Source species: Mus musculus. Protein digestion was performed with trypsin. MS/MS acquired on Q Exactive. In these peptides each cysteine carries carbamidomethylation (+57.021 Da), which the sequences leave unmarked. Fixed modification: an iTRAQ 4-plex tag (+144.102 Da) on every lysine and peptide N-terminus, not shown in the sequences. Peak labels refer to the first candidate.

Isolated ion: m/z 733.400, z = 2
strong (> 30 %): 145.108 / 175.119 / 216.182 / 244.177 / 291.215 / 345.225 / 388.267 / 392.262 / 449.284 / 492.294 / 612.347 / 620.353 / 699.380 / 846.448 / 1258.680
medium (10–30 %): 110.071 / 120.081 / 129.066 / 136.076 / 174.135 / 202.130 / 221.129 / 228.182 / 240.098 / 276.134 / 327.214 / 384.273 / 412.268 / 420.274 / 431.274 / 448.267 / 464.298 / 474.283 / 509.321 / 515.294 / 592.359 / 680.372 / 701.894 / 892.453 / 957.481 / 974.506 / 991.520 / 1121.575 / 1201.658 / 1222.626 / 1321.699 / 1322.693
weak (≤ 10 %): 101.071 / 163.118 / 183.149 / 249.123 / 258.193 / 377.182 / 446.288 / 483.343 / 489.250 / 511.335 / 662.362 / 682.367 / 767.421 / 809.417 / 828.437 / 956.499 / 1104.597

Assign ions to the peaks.
y1 = 291.215 | whole tag = 145.108 | y3 = 449.284 | y5 = 699.380 | y6 = 846.448 | y4 = 612.347 | b4 = 620.353 | b1 = 244.177 | y2 = 392.262 | b2 = 345.225 | b3 = 492.294 | a1 = 216.182 | a3 = 464.298 | Imm-Y = 136.076 | y7-NH3 = 957.481 | Imm-F = 120.081 | y9 = 1222.626 | y7 = 974.506 | internal-FQ = 276.134 | b2-H2O = 327.214 | y8 = 1121.575 | b3-H2O = 474.283 | internal-TF-CO = 221.129 | a4 = 592.359 | y3-H2O = 431.274 | Imm-Q = 101.071 | internal-TFQ = 377.182 | b5 = 767.421 | y7-H2O = 956.499 | y6-H2O = 828.437 | internal-TF = 249.123

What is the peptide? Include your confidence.
  VTFQFSYGTK - 0.99

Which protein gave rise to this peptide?
Sorting and assembly machinery component 50 homolog (Samm50, Q8BGH2), residues 159 to 168.

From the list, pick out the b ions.
b1, b2, b3, b4 and b5.